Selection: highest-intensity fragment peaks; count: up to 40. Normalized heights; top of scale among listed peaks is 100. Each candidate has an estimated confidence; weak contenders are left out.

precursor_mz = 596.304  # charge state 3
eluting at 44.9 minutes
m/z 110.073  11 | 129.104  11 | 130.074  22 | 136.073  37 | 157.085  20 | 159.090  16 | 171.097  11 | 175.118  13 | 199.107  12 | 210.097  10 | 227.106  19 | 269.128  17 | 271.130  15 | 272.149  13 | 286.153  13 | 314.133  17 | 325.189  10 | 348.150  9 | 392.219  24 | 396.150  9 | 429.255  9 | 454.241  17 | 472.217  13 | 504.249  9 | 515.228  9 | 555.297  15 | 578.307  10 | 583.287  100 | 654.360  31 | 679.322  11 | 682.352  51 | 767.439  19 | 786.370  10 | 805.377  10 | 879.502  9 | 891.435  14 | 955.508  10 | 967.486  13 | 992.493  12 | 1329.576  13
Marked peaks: 392.219: y4+ | 578.307: y5+ +W | 891.435: y8+ +SPE | 992.493: y9+ +T | 286.153: b2+ +ER | 454.241: b4+ +PA | 583.287: b5+ +E | 682.352: b6+ +V | 129.104: y1-H2O+ | 786.370: y7-H2O+ | 269.128: b2-NH3+ | 654.360: a6+ | 159.090: immonium W
Sequence: ERPAEVITSPEWTGSK (prob. 90%)
PTMs: none; Formula: C78H123N21O27; Monoisotopic mass: 1785.8897 Da; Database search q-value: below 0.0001; Protein: nitrate reductase (quinone) (Cgl1189, Q8NR68)

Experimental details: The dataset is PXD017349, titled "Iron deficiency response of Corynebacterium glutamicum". Derived from Corynebacterium glutamicum ATCC 13032. Experimental condition: strain: ATCC 13032; genotype: wild type; material: cells; medium: glucose minimal medium; time: late exponential phase; treatment: regular iron; dose: 36 µM iron. Proteins were digested with trypsin. The mass spectrometer used for acquisition was TripleTOF 6600.